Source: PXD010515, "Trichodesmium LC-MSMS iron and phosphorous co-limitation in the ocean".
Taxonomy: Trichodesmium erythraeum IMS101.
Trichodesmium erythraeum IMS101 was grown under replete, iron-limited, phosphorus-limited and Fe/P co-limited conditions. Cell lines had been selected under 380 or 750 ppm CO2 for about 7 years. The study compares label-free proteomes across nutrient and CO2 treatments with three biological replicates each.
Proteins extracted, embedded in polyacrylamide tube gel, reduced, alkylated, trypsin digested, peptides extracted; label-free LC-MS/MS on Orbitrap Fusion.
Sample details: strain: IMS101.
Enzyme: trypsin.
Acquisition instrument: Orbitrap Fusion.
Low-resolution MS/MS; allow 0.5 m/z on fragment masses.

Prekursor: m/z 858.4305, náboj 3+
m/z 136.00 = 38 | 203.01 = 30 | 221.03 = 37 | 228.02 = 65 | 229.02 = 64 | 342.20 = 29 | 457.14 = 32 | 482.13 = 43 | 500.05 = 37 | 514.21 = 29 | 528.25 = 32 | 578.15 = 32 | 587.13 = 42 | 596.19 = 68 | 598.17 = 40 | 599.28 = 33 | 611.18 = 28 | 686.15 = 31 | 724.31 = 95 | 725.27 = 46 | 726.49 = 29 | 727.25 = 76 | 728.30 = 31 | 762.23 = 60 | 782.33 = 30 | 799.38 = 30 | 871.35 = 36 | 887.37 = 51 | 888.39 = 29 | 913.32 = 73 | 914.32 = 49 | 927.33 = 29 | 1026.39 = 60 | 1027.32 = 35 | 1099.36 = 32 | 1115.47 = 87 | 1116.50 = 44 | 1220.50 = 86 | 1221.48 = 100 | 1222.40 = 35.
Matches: {"VQVGDVEGEIVEVPFLTHQYLDS": "probable"}
Modifications: none
Molecular formula: C116H177N27O39
Monoisotopic mass: 2572.2697 Da
Precursor mass error: -0.0 ppm
Explained intensity: 42%
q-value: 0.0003
Neutral mass: 2572.270 Da
Matched peaks:
| m/z | ion |
|---|---|
| 1220.50 | y10 |
| 727.25 | b7 |
| 913.32 | b9 |
| 228.02 | b2 |
| 762.23 | y6 |
| 1026.39 | b10 |
| 914.32 | b9 isotope |
| 482.13 | b5-NH3 |
| 598.17 | b6 |
| 136.00 | imm. Y |
| 221.03 | y2 |
| 1027.32 | b10 isotope |
| 728.30 | b7 isotope |
| 799.38 | b15 2+ |
| 514.21 | b10 2+ |
| 611.18 | y10 2+ |